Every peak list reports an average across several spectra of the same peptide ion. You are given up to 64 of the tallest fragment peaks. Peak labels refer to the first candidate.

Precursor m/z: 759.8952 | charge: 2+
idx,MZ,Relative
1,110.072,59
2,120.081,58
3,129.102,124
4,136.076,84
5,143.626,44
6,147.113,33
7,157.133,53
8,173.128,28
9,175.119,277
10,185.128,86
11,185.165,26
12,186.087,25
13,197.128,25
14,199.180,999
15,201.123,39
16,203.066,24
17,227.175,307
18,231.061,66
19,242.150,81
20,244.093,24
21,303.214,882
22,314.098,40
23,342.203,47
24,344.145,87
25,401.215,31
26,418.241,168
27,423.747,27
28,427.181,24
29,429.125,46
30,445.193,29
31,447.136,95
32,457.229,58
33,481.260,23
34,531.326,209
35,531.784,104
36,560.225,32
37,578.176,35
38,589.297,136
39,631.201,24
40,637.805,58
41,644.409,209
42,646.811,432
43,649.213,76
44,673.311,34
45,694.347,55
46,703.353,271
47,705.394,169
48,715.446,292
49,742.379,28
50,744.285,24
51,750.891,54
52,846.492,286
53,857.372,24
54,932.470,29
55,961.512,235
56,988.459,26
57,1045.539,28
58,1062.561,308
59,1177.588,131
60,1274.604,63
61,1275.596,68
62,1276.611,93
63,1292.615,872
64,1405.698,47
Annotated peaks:
- internal AI-CO, 157.133
- y1, 175.119
- internal AI, 185.128
- a2, 199.180
- internal N[Deamidated]D-CO, 203.066
- b2, 227.175
- internal N[Deamidated]D, 231.061
- y2, 303.214
- b3, 342.203
- internal LN[Deamidated]D, 344.145
- y3-NH3, 401.215
- y3, 418.241
- y7²⁺, 423.747
- internal LN[Deamidated]DT, 445.193
- internal N[Deamidated]DTD, 447.136
- b4, 457.229
- y8²⁺, 481.260
- y4, 531.326
- y9²⁺, 531.784
- y10²⁺, 589.297
- y11-H2O²⁺, 637.805
- y5, 644.409
- y11²⁺, 646.811
- b6, 673.311
- y12-H2O²⁺, 694.347
- y12²⁺, 703.353
- y6, 715.446
- prec-H2O²⁺, 750.891
- y7, 846.492
- b8-H2O, 857.372
- y8, 961.512
- b9, 988.459
- y9-NH3, 1045.539
- y9, 1062.561
- y10, 1177.588
- y11-H2O, 1274.604
- y11-NH3, 1275.596
- y11-NH3 M+1, 1276.611
- y11, 1292.615
- y12, 1405.698
Call: LLN[Deamidated]DTDMAIIDKR, 0.99
Molecular formula: C64H111N17O23S
Calculated mass: 1517.7759 Da
Cleavages seen: 12 of 12
Species: Escherichia coli

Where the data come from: The sample was taken from Escherichia coli. Spectra were acquired by HCD fragmentation.